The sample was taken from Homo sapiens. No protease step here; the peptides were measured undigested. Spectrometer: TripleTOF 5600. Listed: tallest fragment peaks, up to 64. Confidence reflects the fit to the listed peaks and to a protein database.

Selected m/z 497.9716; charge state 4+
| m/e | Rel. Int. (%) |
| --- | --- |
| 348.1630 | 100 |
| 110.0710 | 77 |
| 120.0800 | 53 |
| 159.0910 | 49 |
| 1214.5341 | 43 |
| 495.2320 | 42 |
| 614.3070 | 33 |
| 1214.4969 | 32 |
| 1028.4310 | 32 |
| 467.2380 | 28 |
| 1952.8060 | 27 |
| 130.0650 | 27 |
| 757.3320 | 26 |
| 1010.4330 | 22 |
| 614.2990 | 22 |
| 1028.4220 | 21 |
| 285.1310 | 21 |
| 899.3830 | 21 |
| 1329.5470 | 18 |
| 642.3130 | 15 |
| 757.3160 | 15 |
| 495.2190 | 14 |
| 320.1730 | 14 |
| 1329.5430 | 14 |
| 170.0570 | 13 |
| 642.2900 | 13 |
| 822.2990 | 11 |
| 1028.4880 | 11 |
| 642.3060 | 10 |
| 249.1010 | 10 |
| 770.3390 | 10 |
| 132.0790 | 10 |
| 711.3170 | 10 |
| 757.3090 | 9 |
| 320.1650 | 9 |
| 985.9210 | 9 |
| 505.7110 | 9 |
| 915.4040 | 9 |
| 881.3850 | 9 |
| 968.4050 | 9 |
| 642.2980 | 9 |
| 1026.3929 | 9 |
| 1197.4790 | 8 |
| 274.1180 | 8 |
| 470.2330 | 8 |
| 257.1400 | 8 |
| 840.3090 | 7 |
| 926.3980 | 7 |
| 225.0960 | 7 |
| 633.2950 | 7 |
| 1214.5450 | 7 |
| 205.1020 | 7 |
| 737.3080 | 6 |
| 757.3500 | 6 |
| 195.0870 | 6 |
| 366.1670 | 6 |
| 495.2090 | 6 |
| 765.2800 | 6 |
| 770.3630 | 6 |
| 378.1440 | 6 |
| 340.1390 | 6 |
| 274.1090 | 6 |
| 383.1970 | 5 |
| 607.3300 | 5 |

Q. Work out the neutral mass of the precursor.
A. The calculation (m/z − 1.00728) × 4 returns 1987.857 Da.

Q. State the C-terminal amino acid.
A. It is glycine (G).

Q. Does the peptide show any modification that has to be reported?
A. No reportable modification.

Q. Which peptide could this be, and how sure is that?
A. EVHFFDWEEHYSHGLG
Confidence: confident
Other possibilities: none

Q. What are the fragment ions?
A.
- 110.0710: imm H
- 120.0800: imm F
- 159.0910: imm W
- 195.0870: int. HG
- 225.0960: int. SH
- 257.1400: int. HF-CO
- 285.1310: int. HF
- 348.1630: b(3)-H2O
- 383.1970: y(4)
- 470.2330: y(5)
- 495.2320: b(4)-H2O
- 505.7110: y(9)-H2O^2+
- 633.2950: y(6)
- 642.3060: b(5)-H2O
- 757.3320: b(6)-H2O
- 770.3630: y(7)
- 881.3850: y(8)-H2O
- 899.3830: y(8)
- 1010.4330: y(9)-H2O
- 1028.4310: y(9)
- 1214.5341: y(10)
- 1329.5470: y(11)

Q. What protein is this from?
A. Heparan sulfate glucosamine 3-O-sulfotransferase 1 (HS3ST1, O14792), residues 86 to 101.

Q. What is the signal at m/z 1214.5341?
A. m/z 1214.5341 is assigned as y(10), that is, the last 10 residues (WEEHYSHGLG), charge 1+.

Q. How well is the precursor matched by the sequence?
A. The theoretical m/z is 497.9695, which gives an error of +4.2 ppm.